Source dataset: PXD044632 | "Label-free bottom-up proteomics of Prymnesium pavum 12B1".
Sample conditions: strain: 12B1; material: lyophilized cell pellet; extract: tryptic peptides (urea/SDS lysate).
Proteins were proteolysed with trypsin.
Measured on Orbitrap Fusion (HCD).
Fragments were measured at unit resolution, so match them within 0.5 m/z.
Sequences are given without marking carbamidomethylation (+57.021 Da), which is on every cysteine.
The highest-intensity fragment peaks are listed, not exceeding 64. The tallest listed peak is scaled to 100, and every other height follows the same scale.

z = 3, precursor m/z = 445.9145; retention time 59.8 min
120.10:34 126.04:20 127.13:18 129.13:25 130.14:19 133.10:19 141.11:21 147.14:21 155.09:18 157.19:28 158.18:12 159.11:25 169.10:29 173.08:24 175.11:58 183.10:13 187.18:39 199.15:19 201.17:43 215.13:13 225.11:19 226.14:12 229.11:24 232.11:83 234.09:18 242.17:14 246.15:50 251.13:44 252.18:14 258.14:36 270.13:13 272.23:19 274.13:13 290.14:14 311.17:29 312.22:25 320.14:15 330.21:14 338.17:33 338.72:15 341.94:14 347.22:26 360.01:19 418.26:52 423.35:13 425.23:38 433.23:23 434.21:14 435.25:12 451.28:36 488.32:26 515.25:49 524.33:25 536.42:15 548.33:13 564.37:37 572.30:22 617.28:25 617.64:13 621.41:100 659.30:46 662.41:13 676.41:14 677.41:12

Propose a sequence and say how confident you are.
LHSLLLSGPADGR
Conf.: 99%
Also possible: -

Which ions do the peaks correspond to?
y2 (232.11); y1 (175.11); y4 (418.26); y5 (515.25); y7 (659.30); b2 (251.13); b5 (564.37); b4 (451.28); y5(2+) (258.14); b3 (338.17); y3 (347.22); b4-18 (433.23); y6 (572.30); b2(2+) (126.04); b3-18 (320.14); y2-17 (215.13)

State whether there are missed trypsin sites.
No, none.